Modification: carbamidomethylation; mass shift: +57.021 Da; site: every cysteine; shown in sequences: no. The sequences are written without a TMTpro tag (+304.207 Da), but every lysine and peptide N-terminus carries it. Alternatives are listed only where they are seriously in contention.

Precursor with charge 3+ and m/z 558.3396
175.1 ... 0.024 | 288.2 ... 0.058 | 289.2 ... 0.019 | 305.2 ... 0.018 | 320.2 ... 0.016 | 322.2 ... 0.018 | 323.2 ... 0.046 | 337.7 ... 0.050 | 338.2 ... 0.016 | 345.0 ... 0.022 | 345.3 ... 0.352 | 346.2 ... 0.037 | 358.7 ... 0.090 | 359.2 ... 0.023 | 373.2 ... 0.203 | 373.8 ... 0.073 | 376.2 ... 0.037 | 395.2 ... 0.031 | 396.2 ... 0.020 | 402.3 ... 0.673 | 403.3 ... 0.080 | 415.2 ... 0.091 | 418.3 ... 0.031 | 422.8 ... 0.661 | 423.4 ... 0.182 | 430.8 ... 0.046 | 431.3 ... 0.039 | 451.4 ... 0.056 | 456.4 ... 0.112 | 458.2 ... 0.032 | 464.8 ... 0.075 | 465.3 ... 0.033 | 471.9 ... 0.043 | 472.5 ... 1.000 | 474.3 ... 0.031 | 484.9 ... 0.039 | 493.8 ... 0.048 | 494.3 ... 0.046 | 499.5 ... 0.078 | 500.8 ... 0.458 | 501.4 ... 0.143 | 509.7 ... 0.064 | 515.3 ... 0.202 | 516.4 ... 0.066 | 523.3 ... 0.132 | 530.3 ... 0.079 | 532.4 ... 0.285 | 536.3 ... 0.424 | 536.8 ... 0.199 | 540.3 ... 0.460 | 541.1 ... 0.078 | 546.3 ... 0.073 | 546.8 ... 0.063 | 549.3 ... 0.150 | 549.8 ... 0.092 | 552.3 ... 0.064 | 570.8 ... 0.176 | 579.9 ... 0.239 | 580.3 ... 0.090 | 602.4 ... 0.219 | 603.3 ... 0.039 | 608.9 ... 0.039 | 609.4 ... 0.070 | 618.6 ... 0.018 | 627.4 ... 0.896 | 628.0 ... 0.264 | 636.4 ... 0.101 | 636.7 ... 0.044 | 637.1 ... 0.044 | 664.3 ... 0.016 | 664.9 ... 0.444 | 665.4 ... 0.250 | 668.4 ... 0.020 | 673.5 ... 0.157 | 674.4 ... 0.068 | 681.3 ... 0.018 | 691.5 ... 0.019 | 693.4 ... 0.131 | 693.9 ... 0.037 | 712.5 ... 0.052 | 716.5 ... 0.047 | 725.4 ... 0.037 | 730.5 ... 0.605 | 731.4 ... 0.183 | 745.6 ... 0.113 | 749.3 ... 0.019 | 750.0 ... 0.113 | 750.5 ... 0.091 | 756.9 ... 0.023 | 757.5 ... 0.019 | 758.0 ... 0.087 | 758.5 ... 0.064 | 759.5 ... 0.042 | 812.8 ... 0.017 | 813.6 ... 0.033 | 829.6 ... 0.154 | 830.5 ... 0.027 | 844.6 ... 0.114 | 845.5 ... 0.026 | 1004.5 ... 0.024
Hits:
* AGAGIAVVGASLGGLR (99%)
Modifications: only the fixed ones; Molecular formula: C67[13C]7H130N20[15N]2O21; Calculated monoisotopic mass: 1671.9956 Da; Precursor mass error: +0.8 ppm; Share of listed intensity explained: 54%; Species: Streptomyces formicae; Precursor neutral mass: 1671.997 Da; Order taken from the database: G2-A6
Fragment matches: 175.1 y1, 288.2 y2, 345.3 y3, 373.2 b6^2+, 376.2 b1, 402.3 y4, 403.3 y4 isotope, 415.2 y9^2+ or b2-H2O, 464.8 y10^2+, 472.5 b8^2+, 515.3 y5, 516.4 y5 isotope, 536.3 b10^2+, 579.9 b11^2+, 602.4 y6, 603.3 y6 isotope, 627.4 b12-H2O^2+, 636.4 b12^2+, 664.9 b13^2+, 673.5 y7, 693.4 b14^2+, 712.5 y8-H2O, 730.5 y8, 731.4 y8 isotope, 745.6 b6, 750.0 b15^2+, 829.6 y9, 830.5 y9 isotope, 844.6 b7, 845.5 b7 isotope

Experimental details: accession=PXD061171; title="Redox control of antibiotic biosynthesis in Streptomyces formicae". This one is from Streptomyces formicae. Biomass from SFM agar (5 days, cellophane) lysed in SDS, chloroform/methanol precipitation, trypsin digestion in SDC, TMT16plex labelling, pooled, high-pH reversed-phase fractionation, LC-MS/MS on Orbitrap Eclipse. Enzymatic digestion was performed using trypsin. Fragmentation by CID; spectra measured on Orbitrap Eclipse. Fragment m/z values are accurate only to about 0.5.